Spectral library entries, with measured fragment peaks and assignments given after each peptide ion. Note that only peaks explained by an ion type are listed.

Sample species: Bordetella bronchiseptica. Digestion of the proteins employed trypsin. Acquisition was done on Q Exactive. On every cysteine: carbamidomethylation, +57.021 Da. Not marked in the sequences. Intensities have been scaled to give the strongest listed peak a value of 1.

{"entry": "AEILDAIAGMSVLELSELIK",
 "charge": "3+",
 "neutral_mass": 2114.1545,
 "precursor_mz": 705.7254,
 "data": [[102.0553,0.39,"immonium E"],[104.0530,0.43,"immonium M"],[129.1023,0.12,"y1-H2O"],[130.0862,0.25,"y1-NH3"],[147.1130,0.46,"y1"],[157.1337,0.13,"internal-AI-CO"],[159.1131,0.26,"internal-SV-CO"],[173.0920,0.60,"a2"],[185.1283,0.11,"internal-AI"],[185.1645,0.08,"internal-VL-CO"],[187.0715,0.08,"internal-DA"],[187.1067,0.08,"internal-SV"],[199.0719,0.10,"internal-SE-H2O"],[199.1803,0.19,"internal-IL-CO"],[201.0868,1.00,"b2"],[201.1236,0.08,"internal-LS"],[213.1606,0.09,"internal-VL"],[215.1386,0.30,"internal-EI-CO"],[217.0813,0.29,"internal-SE"],[227.1745,0.14,"internal-IL"],[229.1180,0.14,"internal-LD"],[243.1330,0.48,"internal-EI"],[260.1968,0.30,"y2"],[286.1755,0.11,"a3"],[300.1565,0.36,"internal-LDA"],[312.1544,0.26,"internal-ELS-H2O"],[314.1707,0.50,"b3"],[330.1653,0.45,"internal-ELS"],[342.2018,0.14,"internal-ILD"],[356.2175,0.14,"internal-EIL"],[371.1924,0.25,"internal-DAIA"],[373.2803,0.14,"y3"],[413.2393,0.14,"internal-ILDA"],[443.2512,0.25,"internal-LELS"],[459.2068,0.12,"internal-ELSE"],[502.3225,0.13,"y4"],[542.2828,0.11,"b5"],[585.3232,0.10,"a6"],[589.3546,0.36,"y5"],[613.3188,0.31,"b6"],[702.4396,0.43,"y6"],[726.4020,0.23,"b7"],[797.4445,0.11,"b8"],[813.4707,0.11,"y7-H2O"],[831.4782,0.49,"y7"],[854.4537,0.15,"b9"],[944.5671,0.51,"y8"],[1043.6296,0.13,"y9"],[1130.6636,0.15,"y10"],[1318.7148,0.09,"y12"]]}
Probability: 0.99

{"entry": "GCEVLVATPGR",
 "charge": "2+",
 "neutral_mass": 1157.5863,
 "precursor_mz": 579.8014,
 "data": [[102.0555,0.29,"immonium E"],[112.0875,0.09,"immonium R-NH3"],[133.0433,0.10,"immonium C(cam)"],[155.0814,0.15,"internal-PG"],[158.0927,0.08,"y1-NH3"],[171.1133,0.09,"internal-VA"],[175.1194,0.33,"y1"],[185.1651,0.12,"internal-VL-CO"],[190.0642,0.21,"a2"],[201.1236,0.16,"internal-EV-CO"],[213.1599,0.12,"internal-VL"],[218.0596,0.75,"b2"],[229.1177,0.07,"internal-EV"],[290.0804,0.15,"internal-CE"],[312.1660,0.40,"y3-NH3"],[319.1064,0.07,"a3"],[329.1939,0.44,"y3"],[347.1023,0.68,"b3"],[389.1479,0.12,"internal-CEV"],[413.2159,0.07,"y4-NH3"],[418.1767,0.14,"a4"],[430.2416,0.36,"y4"],[446.1700,0.14,"b4"],[483.2683,0.11,"y5-H2O"],[501.2790,0.79,"y5"],[600.3477,1.00,"y6"],[713.4304,0.99,"y7"],[812.5005,0.35,"y8"],[941.5400,0.23,"y9"]]}
Probability: 0.99